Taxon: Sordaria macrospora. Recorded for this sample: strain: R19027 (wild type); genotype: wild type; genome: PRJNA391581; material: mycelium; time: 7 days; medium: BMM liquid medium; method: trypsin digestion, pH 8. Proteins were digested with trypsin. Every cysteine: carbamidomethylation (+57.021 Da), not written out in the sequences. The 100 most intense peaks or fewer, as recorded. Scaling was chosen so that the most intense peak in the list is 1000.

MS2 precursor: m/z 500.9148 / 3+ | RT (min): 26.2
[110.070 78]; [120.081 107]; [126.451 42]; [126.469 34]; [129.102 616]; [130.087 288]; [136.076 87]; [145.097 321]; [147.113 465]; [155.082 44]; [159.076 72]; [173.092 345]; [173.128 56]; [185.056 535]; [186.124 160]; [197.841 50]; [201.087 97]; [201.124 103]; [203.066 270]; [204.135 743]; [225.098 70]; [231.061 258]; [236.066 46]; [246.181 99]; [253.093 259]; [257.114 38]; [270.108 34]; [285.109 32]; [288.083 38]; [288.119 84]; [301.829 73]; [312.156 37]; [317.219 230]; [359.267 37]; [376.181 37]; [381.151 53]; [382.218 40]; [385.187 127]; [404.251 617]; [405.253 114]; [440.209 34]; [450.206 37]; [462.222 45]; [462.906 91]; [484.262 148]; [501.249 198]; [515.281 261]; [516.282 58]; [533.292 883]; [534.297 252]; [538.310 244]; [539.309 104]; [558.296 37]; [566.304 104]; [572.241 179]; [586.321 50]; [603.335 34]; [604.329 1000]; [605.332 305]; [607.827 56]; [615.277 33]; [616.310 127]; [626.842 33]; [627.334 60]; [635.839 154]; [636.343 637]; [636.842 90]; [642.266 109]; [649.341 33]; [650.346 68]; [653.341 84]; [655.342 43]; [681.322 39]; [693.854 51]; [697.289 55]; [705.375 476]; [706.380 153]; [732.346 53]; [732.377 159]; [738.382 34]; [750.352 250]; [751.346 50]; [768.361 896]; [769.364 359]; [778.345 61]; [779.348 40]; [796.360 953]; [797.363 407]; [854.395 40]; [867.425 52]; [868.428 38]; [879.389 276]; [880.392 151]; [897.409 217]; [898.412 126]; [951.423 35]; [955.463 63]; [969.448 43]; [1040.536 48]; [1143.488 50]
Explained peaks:
y1 +K 147.113
y2 +G 204.135
y3 +L 317.219
y4 +S 404.251
y5 +E 533.292
y6 +A 604.329
y7 +T 705.375
y13²⁺ 635.839
b2 +DD 231.061
b3 +G 288.083
b7 697.289
b8 +V 796.360
b9 +T 897.409
y1-H2O 129.102
y1-NH3 130.087
y2-H2O 186.124
y5-H2O 515.281
y6-H2O 586.321
y13-H2O²⁺ 626.842
y13-NH3²⁺ 627.334
b8-H2O 778.345
b9-H2O 879.389
b10-NH3 951.423
a2 203.066
a8 768.361
internal TA-CO 145.097
internal TA-H2O 155.082
internal TA 173.092
internal VT-CO 173.128
internal AE 201.087
internal VT 201.124
internal AES-H2O 270.108
internal AES 288.119
y4 iso1 405.253
y5-H2O iso1 516.282
y5 iso1 534.297
y6 iso1 605.332
y7 iso1 706.380
a8 iso1 769.364
b8-H2O iso1 779.348
b8 iso1 797.363
b9-H2O iso1 880.392
b9 iso1 898.412
Top hit: DDGVRD[Dehydrated]GVTAESLGK (strong)
Precursor mass error: +0.6 ppm; Matched intensity: 69%; Bonds covered: 10 of 14; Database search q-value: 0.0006; Protein: acetyl-CoA C-acyltransferase (SMACR_03432, A0A8S8ZM99); Residues: 243-257; Precursor neutral mass: 1499.723 Da